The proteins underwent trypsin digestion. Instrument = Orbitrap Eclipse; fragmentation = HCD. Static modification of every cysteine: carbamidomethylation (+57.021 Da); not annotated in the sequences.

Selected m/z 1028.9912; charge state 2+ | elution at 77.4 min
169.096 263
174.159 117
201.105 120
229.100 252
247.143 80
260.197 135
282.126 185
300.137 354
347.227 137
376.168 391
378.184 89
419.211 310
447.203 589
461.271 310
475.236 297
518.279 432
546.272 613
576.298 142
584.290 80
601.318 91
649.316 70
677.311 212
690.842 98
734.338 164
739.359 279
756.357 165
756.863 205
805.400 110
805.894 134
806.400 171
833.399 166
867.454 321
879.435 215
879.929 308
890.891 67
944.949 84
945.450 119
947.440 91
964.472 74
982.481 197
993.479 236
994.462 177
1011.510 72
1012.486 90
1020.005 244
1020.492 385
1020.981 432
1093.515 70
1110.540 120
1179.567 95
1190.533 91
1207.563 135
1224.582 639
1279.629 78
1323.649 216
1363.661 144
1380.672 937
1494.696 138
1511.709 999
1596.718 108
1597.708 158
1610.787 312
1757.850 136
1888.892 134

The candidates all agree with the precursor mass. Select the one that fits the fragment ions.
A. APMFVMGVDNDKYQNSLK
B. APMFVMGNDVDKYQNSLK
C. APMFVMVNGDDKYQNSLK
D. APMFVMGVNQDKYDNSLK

The peptide is APMFVMGVNQDKYDNSLK (D).

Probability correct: 99%
Identified fragments:
- y2+, 260.197
- y3+, 347.227
- y4+, 461.271
- y5+, 576.298
- y6+, 739.359
- y7+, 867.454
- y8+, 982.481
- y9+, 1110.540
- y10+, 1224.582
- y11+, 1323.649
- y12+, 1380.672
- y12++, 690.842
- y13+, 1511.709
- y13++, 756.357
- y14+, 1610.787
- y14++, 805.894
- y15+, 1757.850
- y15++, 879.435
- y16+, 1888.892
- y16++, 944.949
- y17++, 993.479
- b2+, 169.096
- b3+, 300.137
- b4+, 447.203
- b5+, 546.272
- b6+, 677.311
- b7+, 734.338
- b8+, 833.399
- b9+, 947.440
- b11+, 1190.533
- b14+, 1596.718
- y8-H2O+, 964.472
- y9-NH3+, 1093.515
- y10-NH3+, 1207.563
- y12-NH3+, 1363.661
- y13-NH3+, 1494.696
- b3-H2O+, 282.126
- b16-NH3++, 890.891
- a4+, 419.211
- a5+, 518.279
- a6+, 649.316
- p-NH3++, 1020.492
- internal PM-CO, 201.105
- internal PM, 229.100
- internal FV, 247.143
- internal PMF, 376.168
- internal MFV, 378.184
- internal PMFV, 475.236
- y13++ 13C, 756.863
- y14++ 13C, 806.400
- y15++ 13C, 879.929
- y16++ 13C, 945.450